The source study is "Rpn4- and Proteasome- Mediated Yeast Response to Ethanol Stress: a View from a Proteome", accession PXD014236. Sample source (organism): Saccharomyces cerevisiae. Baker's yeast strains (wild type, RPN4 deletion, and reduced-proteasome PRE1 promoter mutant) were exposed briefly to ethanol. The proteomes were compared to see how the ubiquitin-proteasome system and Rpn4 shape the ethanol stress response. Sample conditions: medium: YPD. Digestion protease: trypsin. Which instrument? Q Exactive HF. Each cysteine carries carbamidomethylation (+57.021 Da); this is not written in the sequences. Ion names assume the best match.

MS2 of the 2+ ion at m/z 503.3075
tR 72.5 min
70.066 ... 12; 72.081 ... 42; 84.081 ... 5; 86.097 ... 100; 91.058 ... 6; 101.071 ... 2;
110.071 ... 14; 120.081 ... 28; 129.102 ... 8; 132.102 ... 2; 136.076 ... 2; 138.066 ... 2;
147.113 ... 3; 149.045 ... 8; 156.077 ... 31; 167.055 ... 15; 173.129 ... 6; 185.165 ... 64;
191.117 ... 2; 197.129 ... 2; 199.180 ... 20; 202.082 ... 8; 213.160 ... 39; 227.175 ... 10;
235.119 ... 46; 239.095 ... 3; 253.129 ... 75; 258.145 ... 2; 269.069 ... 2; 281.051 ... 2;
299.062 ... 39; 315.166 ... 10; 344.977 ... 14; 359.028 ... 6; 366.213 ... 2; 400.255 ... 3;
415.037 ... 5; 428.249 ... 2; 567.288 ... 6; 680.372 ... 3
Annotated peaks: 156.077: y1 +H, 253.129: y2 +P, 366.213: y3 +L, 567.288: y5 +SN, 680.372: y6 +L, 213.160: b2 +VL, 138.066: y1-18, 235.119: y2-18, 185.165: a2, 199.180: internal LI-28, 202.082: internal SN, 227.175: internal LI, 315.166: internal LSN, 428.249: internal ILSN, 70.066: imm. P, 72.081: imm. V, 86.097: imm. L/I, 110.071: imm. H
Putative peptide: VLILSNLPH (very high, 99%)
Chemical formula: C47H80N12O12 | Bonds covered: 6 of 8 | Protein match: rRNA biogenesis protein RRP5 (RRP5, Q05022) | Position in protein: 404-412 | Observed mass: 1004.600 Da | Peptide ends: one end was not made by the enzyme